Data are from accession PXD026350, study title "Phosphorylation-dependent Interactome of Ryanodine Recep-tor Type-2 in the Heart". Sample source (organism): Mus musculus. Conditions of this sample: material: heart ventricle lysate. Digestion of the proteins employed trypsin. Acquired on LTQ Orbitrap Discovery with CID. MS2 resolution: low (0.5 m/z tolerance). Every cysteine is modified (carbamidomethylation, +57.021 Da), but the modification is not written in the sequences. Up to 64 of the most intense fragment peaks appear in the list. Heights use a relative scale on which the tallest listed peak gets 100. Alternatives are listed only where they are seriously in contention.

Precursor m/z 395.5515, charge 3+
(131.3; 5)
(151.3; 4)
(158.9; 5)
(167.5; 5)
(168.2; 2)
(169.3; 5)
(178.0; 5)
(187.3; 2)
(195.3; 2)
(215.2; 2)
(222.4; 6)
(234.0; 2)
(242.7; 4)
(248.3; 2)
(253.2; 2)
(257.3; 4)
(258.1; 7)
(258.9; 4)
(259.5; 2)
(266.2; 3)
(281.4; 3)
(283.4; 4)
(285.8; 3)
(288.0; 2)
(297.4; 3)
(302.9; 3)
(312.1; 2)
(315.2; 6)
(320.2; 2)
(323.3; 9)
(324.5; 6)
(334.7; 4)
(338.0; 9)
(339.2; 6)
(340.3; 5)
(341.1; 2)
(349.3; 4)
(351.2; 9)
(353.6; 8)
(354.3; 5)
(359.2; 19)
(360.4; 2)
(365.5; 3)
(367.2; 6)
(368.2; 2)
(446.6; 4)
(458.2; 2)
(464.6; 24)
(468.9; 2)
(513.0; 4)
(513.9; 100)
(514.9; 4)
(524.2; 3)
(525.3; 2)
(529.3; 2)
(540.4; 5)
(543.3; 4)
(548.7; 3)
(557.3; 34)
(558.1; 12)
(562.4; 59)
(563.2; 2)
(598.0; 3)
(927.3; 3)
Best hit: ASVDAVKYFGK
Conf.: 98%
Monoisotopic mass: 1183.6237 Da | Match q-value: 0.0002 | Protein's organism: Mus musculus | Observed mass: 1183.633 Da | Order taken from the database: D4-V6, K7-Y8, F9-K11
Peak labels:
(131.3; 5) [unknown]
(151.3; 4) [unknown]
(158.9; 5) [b2]
(167.5; 5) [unknown]
(168.2; 2) [unknown]
(169.3; 5) [unknown]
(178.0; 5) [unknown]
(187.3; 2) [unknown]
(195.3; 2) [unknown]
(215.2; 2) [unknown]
(222.4; 6) [unknown]
(234.0; 2) [unknown]
(242.7; 4) [unknown]
(248.3; 2) [unknown]
(253.2; 2) [unknown]
(257.3; 4) [unknown]
(258.1; 7) [b3]
(258.9; 4) [unknown]
(259.5; 2) [unknown]
(266.2; 3) [unknown]
(281.4; 3) [unknown]
(283.4; 4) [unknown]
(285.8; 3) [unknown]
(288.0; 2) [unknown]
(297.4; 3) [unknown]
(302.9; 3) [unknown]
(312.1; 2) [unknown]
(315.2; 6) [unknown]
(320.2; 2) [unknown]
(323.3; 9) [unknown]
(324.5; 6) [unknown]
(334.7; 4) [unknown]
(338.0; 9) [unknown]
(339.2; 6) [unknown]
(340.3; 5) [unknown]
(341.1; 2) [unknown]
(349.3; 4) [unknown]
(351.2; 9) [y3]
(353.6; 8) [unknown]
(354.3; 5) [unknown]
(359.2; 19) [unknown]
(360.4; 2) [unknown]
(365.5; 3) [unknown]
(367.2; 6) [unknown]
(368.2; 2) [unknown]
(446.6; 4) [unknown]
(458.2; 2) [unknown]
(464.6; 24) [y8++]
(468.9; 2) [unknown]
(513.0; 4) [unknown]
(513.9; 100) [y9++]
(514.9; 4) [unknown]
(524.2; 3) [unknown]
(525.3; 2) [unknown]
(529.3; 2) [unknown]
(540.4; 5) [unknown]
(543.3; 4) [b6]
(548.7; 3) [unknown]
(557.3; 34) [y10++]
(558.1; 12) [unknown]
(562.4; 59) [unknown]
(563.2; 2) [unknown]
(598.0; 3) [unknown]
(927.3; 3) [y8]